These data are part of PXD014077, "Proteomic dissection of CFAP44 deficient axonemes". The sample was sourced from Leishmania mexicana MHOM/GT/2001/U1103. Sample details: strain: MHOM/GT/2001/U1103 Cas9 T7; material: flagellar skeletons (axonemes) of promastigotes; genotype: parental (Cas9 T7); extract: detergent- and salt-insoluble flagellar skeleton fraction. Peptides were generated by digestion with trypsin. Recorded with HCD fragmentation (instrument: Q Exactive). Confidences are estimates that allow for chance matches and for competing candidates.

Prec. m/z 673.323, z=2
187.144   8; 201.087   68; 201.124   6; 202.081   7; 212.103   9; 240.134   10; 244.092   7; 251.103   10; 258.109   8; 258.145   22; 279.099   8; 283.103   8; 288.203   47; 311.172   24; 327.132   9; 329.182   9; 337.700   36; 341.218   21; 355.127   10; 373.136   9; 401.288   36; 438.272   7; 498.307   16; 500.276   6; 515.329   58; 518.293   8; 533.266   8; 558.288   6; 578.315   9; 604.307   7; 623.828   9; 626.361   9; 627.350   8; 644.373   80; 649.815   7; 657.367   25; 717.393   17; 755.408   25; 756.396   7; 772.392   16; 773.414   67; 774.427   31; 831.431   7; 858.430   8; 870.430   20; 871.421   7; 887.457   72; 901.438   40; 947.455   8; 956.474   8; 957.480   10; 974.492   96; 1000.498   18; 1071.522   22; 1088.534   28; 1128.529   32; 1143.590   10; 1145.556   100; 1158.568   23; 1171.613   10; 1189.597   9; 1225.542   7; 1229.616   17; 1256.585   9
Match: AEGNSNEENLIR (99%)
Modified residues: none | Molecular formula: C53H88N18O23 | Backbone bonds with an ion: 9 of 11 | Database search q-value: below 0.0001 | Protein match: T-complex protein 1 subunit eta (LMXM_34_3860, E9B6R4) | Observed mass: 1344.631 Da
Peak assignments: y2 = 288.203, y3 = 401.288, y4 = 515.329, y5 = 644.373, y6 = 773.414, y7 = 887.457, y8 = 974.492, y9 = 1088.534, y10 = 1145.556, b2 = 201.087, b3 = 258.109, y4-17 = 498.307, y5-18 = 626.361, y5-17 = 627.350, y6-18 = 755.408, y6-17 = 756.396, y7-17 = 870.430, y8-18 = 956.474, y10-17 = 1128.529, y11-18 = 1256.585, b4-17 = 355.127, NS internal = 202.081, NE internal = 244.092, NLI internal = 341.218, NEE internal = 373.136, y8-18 M+1 = 957.480